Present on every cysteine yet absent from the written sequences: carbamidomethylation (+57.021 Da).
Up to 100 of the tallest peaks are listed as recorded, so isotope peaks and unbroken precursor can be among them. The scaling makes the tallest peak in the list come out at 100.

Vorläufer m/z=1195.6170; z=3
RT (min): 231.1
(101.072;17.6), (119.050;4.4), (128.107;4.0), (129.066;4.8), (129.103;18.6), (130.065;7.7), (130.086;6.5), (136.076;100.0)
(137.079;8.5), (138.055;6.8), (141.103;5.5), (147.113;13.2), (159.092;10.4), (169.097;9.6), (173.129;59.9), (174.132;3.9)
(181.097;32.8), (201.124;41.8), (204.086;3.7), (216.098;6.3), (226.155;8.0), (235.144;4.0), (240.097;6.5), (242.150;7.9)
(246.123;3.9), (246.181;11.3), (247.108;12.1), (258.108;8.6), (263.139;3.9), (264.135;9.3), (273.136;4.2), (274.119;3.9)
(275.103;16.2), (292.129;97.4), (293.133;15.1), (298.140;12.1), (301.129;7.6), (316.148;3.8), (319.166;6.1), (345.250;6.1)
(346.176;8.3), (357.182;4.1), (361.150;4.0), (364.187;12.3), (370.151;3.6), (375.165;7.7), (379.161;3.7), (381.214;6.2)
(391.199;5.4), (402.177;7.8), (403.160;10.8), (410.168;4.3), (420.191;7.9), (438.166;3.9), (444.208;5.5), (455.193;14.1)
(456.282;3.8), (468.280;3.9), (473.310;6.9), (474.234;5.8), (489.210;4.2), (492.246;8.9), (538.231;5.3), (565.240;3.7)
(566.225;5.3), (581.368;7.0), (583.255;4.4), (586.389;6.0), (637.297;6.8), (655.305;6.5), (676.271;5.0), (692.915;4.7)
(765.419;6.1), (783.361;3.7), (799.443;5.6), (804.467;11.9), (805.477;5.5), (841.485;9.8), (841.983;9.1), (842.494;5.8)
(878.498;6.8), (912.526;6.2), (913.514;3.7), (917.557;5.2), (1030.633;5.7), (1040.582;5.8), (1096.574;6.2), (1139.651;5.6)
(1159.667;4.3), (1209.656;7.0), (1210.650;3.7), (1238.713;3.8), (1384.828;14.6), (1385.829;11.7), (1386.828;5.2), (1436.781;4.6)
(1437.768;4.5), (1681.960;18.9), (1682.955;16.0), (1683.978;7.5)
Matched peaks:
147.113 y_1+ +K
246.181 y_2+ +V
345.250 y_3+ +V
173.129 y_3++
473.310 y_4+ +Q
586.389 y_5+ +I
804.467 y_7+ +SM
917.557 y_8+ +I
1030.633 y_9+ +L
1159.667 y_10+ +E
1384.828 y_12+ +PK
692.915 y_12++
1681.960 y_15+ +PAE
841.485 y_15++
201.124 b_2+ +TV
364.187 b_3+ +Y
492.246 b_4+ +Q
655.305 b_5+ +Y
783.361 b_6+ +Q
129.103 y_1-H2O+
130.086 y_1-NH3+
456.282 y_4-NH3+
346.176 b_3-H2O+
474.234 b_4-H2O+
637.297 b_5-H2O+
141.103 PA-CO internal
169.097 PA internal
216.098 TN internal
226.155 PK internal
235.144 VY-CO internal
240.097 EQ-H2O internal
242.150 QL internal
246.123 WS-CO internal
258.108 EQ internal
263.139 VY internal
264.135 YQ-CO internal
273.136 NW-CO internal
274.119 WS internal
292.129 YQ internal
298.140 PAE internal
301.129 NW internal
316.148 SVE internal
361.150 YTN-H2O internal
379.161 YTN internal
391.199 VYQ internal
402.177 TNW internal
420.191 QYQ internal
444.208 SVEQ internal
455.193 YQY internal
468.280 PKEL internal
489.210 TNWS internal
565.240 YTNW internal
581.368 PKELI internal
583.255 YQYQ internal
101.072 Q immonium
136.076 Y immonium
159.092 W immonium
137.079 Y immonium isotope
293.133 YQ internal isotope
805.477 y_7+ isotope
841.983 y_15++ isotope
1385.829 y_12+ isotope
1386.828 y_12+ 2nd isotope
1682.955 y_15+ isotope
Sequences that fit: {"TVYQYQYTNWSVEQLPAEPKELISMIQVVK": "99%"}
Modifications: none
Molecular formula: C165H254N38O49S
Precursor mass error: +0.5 ppm
Cleavages seen: 16 of 29
From protein: Receptor-type tyrosine-protein phosphatase C (PTPRC, P08575)
Measured neutral mass: 3583.829 Da
Order not fixed by the main ion series: T1-V2, Y7-L15, P16-E18, P19-K20, S24-M25

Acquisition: Biological source: Homo sapiens. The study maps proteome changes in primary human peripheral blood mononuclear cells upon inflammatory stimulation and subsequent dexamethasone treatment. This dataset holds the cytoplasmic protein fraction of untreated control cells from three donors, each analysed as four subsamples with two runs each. Sample details: material: peripheral blood mononuclear cells; treatment: untreated control; extract: cytoplasmic proteins; method: LC-MS/MS, Q Exactive. Cleavage enzyme: trypsin. Fragmentation was done with HCD.